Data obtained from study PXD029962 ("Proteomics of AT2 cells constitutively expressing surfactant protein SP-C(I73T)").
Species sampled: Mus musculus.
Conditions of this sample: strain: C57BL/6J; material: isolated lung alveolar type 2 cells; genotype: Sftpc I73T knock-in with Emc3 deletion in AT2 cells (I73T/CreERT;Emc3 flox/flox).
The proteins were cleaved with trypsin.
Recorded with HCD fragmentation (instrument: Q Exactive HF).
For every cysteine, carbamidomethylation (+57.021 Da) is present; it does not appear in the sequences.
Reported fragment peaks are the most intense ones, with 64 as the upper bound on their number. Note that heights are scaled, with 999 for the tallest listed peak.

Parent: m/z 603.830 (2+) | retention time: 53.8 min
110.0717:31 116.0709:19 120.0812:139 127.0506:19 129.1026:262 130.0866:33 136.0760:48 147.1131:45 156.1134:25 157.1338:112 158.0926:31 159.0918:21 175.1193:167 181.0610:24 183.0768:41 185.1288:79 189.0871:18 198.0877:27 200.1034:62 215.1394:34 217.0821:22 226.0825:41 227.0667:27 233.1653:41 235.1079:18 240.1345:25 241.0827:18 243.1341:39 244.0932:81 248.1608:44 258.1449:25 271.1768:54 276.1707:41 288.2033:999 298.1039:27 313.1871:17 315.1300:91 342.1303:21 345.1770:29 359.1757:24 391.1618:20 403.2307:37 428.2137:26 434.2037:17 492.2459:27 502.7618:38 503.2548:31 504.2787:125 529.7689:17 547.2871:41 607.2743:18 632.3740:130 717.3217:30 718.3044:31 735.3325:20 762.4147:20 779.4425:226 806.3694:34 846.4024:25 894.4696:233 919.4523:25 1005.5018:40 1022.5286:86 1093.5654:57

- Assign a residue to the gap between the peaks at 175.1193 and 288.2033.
  The residue matching the gap of 113.0840 is leucine or isoleucine (L/I), residue mass 113.0841.

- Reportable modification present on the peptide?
  None to report.

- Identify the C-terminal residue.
  R, that is, arginine.

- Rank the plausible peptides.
  LENAFSEKIR
How sure: 98%

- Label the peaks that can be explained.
  120.0812 [imm(F)] | 158.0926 [y1-NH3+] | 175.1193 [y1+] | 189.0871 [int. SE-CO] | 215.1394 [a2+] | 217.0821 [int. SE] | 226.0825 [int. EN-H2O] | 235.1079 [int. FS] | 240.1345 [int. EK-H2O] | 243.1341 [b2+] | 244.0932 [int. EN] | 258.1449 [int. EK] | 271.1768 [y2-NH3+] | 288.2033 [y2+] | 315.1300 [int. ENA] | 345.1770 [int. SEK] | 428.2137 [b4+] | 492.2459 [int. FSEK] | 547.2871 [y9++] | 632.3740 [y5+] | 762.4147 [y6-NH3+] | 779.4425 [y6+] | 919.4523 [b8+] | 1093.5654 [y9+]

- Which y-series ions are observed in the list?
  y1, y2, y5, y6 and y9.

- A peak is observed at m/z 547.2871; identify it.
  Peak m/z 547.2871 -> y9++: the last 9 residues (ENAFSEKIR), charge 2+.